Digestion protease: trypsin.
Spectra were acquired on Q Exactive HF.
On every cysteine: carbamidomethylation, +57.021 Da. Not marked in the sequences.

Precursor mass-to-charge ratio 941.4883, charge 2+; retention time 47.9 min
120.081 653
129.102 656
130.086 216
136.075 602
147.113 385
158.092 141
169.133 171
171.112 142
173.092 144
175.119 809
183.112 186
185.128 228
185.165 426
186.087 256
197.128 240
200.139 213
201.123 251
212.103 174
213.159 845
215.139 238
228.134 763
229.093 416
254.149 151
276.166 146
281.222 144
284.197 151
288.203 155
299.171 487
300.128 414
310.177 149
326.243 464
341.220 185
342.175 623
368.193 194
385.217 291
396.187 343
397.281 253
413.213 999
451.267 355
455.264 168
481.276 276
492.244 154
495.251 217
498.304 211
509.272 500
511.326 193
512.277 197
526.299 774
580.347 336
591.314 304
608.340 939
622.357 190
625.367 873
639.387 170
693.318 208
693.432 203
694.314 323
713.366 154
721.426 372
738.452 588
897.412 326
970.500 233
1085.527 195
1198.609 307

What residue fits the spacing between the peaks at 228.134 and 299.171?
The residue mass of alanine (A) is 71.037, which matches the gap of 71.037.

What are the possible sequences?
INATGNILDKEFDYLR
ID confidence: 99%
Could also be: none

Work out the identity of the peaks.
m/z 175.12: y1
m/z 288.20: y2
m/z 451.27: y3
m/z 713.37: y5
m/z 970.50: y7
m/z 1085.53: y8
m/z 1198.61: y9
m/z 228.13: b2
m/z 299.17: b3
m/z 158.09: y1-NH3
m/z 512.28: b10-NH3²⁺
m/z 200.14: a2
m/z 341.22: internal NIL
m/z 120.08: imm F
m/z 136.08: imm Y

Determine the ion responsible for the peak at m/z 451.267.
You are looking at y3 at m/z 451.267, which corresponds to the last 3 residues (YLR), charge 1+.

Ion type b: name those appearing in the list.
b2 and b3.

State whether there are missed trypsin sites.
Cleavage did not occur after K10; the total is 1.

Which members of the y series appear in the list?
y1, y2, y3, y5, y7, y8 and y9.